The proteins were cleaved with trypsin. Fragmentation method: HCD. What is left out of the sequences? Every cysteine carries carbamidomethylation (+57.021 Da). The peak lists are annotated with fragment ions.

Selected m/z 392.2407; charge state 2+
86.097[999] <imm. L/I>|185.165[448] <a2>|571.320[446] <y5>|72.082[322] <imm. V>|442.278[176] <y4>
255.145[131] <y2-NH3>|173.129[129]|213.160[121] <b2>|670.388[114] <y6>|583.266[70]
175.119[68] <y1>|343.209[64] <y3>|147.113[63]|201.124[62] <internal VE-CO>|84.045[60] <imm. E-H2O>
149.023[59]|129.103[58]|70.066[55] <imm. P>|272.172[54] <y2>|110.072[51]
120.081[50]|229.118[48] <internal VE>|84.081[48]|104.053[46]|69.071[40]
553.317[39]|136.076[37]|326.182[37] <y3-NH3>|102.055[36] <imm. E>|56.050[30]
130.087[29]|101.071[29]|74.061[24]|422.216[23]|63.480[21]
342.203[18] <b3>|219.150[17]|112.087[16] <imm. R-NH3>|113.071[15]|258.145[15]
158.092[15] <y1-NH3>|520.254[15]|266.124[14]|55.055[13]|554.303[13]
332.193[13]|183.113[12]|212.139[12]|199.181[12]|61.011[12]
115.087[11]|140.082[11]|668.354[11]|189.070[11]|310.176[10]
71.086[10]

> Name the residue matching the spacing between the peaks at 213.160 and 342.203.
Gap 129.043: glutamate (E), residue mass 129.043.

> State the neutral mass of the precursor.
Neutral mass = 2 × (m/z − 1.00728) = 782.467 Da.

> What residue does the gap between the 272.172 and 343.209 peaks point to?
Taking the difference yields 71.037, in agreement with alanine (A), residue mass 71.037.

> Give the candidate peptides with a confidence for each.
IVEVAPR (0.99)

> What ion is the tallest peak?
m/z 86.097 is assigned as imm. L/I, that is, the immonium ion of leucine or isoleucine.

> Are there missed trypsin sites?
None.